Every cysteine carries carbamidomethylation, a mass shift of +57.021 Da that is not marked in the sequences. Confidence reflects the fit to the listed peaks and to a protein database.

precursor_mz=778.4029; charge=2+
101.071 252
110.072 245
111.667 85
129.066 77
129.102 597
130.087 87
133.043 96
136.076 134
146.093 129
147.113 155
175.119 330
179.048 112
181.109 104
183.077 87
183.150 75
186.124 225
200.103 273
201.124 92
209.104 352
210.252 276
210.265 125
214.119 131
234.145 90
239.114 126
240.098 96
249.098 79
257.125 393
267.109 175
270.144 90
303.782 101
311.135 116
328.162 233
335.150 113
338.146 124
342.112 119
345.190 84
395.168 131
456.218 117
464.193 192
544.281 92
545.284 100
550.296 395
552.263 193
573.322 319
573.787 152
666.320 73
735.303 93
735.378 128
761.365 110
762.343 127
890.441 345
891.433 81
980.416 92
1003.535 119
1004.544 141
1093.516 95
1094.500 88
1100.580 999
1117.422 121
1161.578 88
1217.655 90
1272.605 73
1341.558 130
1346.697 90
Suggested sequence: AQQQPISTEPETVK (99%)
Formula: C66H110N18O25
Mass error: +1.5 ppm
Explained intensity: 37%
Cleavages seen: 7 of 13
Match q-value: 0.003
Precursor neutral mass: 1554.791 Da
Peptide ends: one end was not made by the enzyme
Assigned peaks: immonium Q = 101.07; y1-H2O = 129.10; y1-NH3 = 130.09; y1 = 147.11; b2-NH3 = 183.08; b2 = 200.10; b3-NH3 = 311.14; b3 = 328.16; b4 = 456.22; y5 = 573.32; b7-H2O = 735.38; y8 = 890.44; y9 = 1003.54; y9 M+1 = 1004.54; y10 = 1100.58

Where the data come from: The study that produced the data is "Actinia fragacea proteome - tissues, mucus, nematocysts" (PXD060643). Sample: Actinia fragacea. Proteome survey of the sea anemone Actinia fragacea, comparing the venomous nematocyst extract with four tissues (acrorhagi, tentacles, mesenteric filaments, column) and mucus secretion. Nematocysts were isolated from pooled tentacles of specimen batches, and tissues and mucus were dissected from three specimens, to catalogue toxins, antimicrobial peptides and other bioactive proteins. Sample details: extract: SDT buffer protein extract, trypsin digest. The protein sample was treated with trypsin for digestion. The instrument in this experiment was Q Exactive HF; ions were fragmented by HCD.